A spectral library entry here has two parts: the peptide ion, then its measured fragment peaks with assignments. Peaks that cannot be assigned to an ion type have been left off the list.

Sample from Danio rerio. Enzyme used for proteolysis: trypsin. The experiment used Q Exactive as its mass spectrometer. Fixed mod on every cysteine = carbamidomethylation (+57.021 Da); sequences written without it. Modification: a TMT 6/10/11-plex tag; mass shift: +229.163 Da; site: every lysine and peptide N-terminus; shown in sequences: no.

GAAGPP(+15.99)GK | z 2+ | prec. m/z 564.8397
m/z 155.081: 3 (internal GP)
m/z 230.170: 100 (whole tag)
m/z 259.197: 4 (a1+)
m/z 287.192: 21 (b1+)
m/z 330.234: 27 (a2+)
m/z 358.229: 36 (b2+)
m/z 376.276: 24 (y1+)
m/z 401.272: 18 (a3+)
m/z 429.266: 29 (b3+)
m/z 433.296: 5 (y2+)
m/z 458.292: 3 (a4+)
m/z 486.287: 43 (b4+)
m/z 546.346: 35 (y3+)
m/z 583.341: 4 (b5+)
m/z 643.397: 48 (y4+)
m/z 700.419: 40 (y5+)
m/z 771.461: 17 (y6+)
Confidence: fairly high

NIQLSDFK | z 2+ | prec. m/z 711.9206
m/z 230.170: 100 (whole tag)
m/z 344.213: 47 (b1+)
m/z 376.276: 42 (y1+)
m/z 429.304: 14 (a2+)
m/z 457.297: 18 (b2+)
m/z 523.346: 36 (y2+)
m/z 585.359: 16 (b3+)
m/z 725.399: 13 (y4+)
m/z 900.491: 13 (b6+)
Confidence: high

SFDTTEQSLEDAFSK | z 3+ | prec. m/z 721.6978
m/z 102.055: 33 (E immonium)
m/z 120.081: 12 (F immonium)
m/z 230.170: 65 (whole tag)
m/z 376.276: 68 (y1+)
m/z 463.308: 100 (y2+)
m/z 464.272: 13 (b2+)
m/z 579.298: 76 (b3+)
m/z 610.376: 66 (y3+)
m/z 681.414: 35 (y4+)
m/z 753.398: 12 (a5+)
m/z 763.382: 25 (b5-H2O+)
m/z 781.392: 73 (b5+)
m/z 796.442: 31 (y5+)
m/z 910.434: 54 (b6+)
m/z 925.480: 12 (y6+)
m/z 1038.493: 10 (b7+)
m/z 1107.515: 31 (b8-H2O+)
Confidence: high

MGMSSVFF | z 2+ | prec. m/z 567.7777
m/z 120.081: 100 (F immonium)
m/z 166.087: 8 (y1+)
m/z 230.171: 9 (whole tag)
m/z 418.233: 11 (b2+)
m/z 549.274: 10 (b3+)
m/z 636.308: 22 (b4+)
m/z 695.343: 22 (a5+)
m/z 723.334: 18 (b5+)
Confidence: high

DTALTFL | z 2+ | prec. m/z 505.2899
m/z 120.081: 100 (F immonium)
m/z 132.102: 2 (y1+)
m/z 230.170: 16 (whole tag)
m/z 279.171: 7 (y2+)
m/z 345.198: 8 (b1+)
m/z 418.250: 9 (a2+)
m/z 446.245: 27 (b2+)
m/z 489.289: 13 (a3+)
m/z 499.273: 2 (b3-H2O+)
m/z 517.282: 54 (b3+)
m/z 602.373: 9 (a4+)
m/z 630.367: 24 (b4+)
m/z 713.403: 15 (b5-H2O+)
m/z 731.411: 3 (b5+)
Confidence: high

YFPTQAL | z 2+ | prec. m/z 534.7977
m/z 101.071: 18 (Q immonium)
m/z 120.081: 16 (F immonium)
m/z 132.102: 20 (y1+)
m/z 203.139: 6 (y2+)
m/z 230.170: 31 (whole tag)
m/z 313.188: 3 (y3-H2O+)
m/z 365.239: 18 (a1+)
m/z 393.234: 68 (b1+)
m/z 512.307: 23 (a2+)
m/z 540.302: 100 (b2+)
m/z 637.358: 3 (b3+)
m/z 710.409: 5 (a4+)
m/z 720.391: 22 (b4-H2O+)
m/z 738.404: 10 (b4+)
m/z 866.458: 3 (b5+)
Confidence: high